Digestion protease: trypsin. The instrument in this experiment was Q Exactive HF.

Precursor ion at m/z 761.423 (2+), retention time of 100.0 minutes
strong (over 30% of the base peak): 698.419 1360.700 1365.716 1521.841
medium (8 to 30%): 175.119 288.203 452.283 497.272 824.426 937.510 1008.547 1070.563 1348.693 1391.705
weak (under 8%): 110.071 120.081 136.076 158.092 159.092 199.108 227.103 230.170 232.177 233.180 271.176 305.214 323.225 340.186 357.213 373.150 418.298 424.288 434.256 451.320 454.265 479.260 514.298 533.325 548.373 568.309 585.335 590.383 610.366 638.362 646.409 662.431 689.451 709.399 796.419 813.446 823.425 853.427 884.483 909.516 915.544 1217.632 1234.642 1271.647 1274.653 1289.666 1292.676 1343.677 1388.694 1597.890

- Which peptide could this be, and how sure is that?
  (tmtpro)-FWADLAPELR - 99%

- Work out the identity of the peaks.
  m/z 120.081: imm F
m/z 158.092: y1-NH3
m/z 159.092: imm W
m/z 175.119: y1
m/z 271.176: y2-NH3
m/z 288.203: y2
m/z 305.214: tag ion
m/z 340.186: int. PEL
m/z 373.150: int. WAD
m/z 424.288: a1
m/z 452.283: b1
m/z 497.272: y4-NH3
m/z 514.298: y4
m/z 568.309: y5-NH3
m/z 585.335: y5
m/z 610.366: a2
m/z 638.362: b2
m/z 698.419: y6
m/z 709.399: b3
m/z 796.419: y7-NH3
m/z 813.446: y7
m/z 824.426: b4
m/z 884.483: y8
m/z 909.516: a5
m/z 937.510: b5
m/z 1008.547: b6
m/z 1070.563: y9
m/z 1234.642: b8
m/z 1521.841: p

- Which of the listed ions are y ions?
  y1, y2, y4, y5, y6, y7, y8 and y9.

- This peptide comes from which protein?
  UDP-N-acetylhexosamine pyrophosphorylase-like protein 1 (Uap1l1, B5DEH4), residues 22 to 31; the same sequence is also encoded elsewhere (other genes: 1).

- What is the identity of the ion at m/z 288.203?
  It is y2 at m/z 288.203: the last 2 residues (LR), charge 1+.

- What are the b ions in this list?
  b1, b2, b3, b4, b5, b6 and b8.